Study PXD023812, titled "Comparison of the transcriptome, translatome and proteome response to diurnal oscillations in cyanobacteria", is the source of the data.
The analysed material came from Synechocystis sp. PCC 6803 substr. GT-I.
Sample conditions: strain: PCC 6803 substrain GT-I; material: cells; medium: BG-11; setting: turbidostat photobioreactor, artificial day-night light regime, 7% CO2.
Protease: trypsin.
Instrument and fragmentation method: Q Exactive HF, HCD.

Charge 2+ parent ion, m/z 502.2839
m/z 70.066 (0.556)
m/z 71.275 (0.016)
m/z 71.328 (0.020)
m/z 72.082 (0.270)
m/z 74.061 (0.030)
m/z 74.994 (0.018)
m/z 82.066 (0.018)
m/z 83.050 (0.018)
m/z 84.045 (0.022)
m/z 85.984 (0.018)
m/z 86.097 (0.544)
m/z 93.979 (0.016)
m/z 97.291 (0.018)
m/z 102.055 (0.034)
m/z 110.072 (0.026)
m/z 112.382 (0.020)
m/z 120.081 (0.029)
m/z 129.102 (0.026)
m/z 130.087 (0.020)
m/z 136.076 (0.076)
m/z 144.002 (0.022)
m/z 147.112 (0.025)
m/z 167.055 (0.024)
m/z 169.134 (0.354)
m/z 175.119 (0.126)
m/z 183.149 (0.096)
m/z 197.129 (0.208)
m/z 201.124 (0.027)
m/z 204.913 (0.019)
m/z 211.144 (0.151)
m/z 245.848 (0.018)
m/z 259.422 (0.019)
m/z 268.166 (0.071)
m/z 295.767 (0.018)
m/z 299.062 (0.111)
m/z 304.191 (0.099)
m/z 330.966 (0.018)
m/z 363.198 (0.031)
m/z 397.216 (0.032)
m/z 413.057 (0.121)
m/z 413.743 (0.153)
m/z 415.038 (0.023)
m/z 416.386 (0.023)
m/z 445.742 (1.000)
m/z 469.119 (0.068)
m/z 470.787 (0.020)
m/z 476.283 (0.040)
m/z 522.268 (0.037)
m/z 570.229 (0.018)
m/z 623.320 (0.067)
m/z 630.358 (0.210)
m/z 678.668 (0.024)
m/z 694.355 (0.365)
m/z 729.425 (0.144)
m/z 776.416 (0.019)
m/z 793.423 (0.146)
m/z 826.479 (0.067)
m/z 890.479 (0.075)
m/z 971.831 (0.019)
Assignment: IPVAM[Oxidation]ITSR [tentative]; or IPVAM[Oxidation]LTSR [tentative]
The sequence fits with Ile and with Leu.
Explained peaks, taking the likeliest candidate: Imm-P at 70.066, Imm-V at 72.082, Imm-T at 74.061, Imm-L/I at 86.097, internal PV-CO at 169.134, y1 at 175.119, a2 at 183.149, internal PV at 197.129, b2 at 211.144, internal PVA at 268.166, y3 at 363.198, y7++ at 397.216, y8-CH4SO++ at 413.743, y8++ at 445.742, y4 at 476.283, y5 at 623.320, y6-CH4SO at 630.358, y6 at 694.355, y7-CH4SO at 729.425, y7 at 793.423, y8-CH4SO at 826.479, y8 at 890.479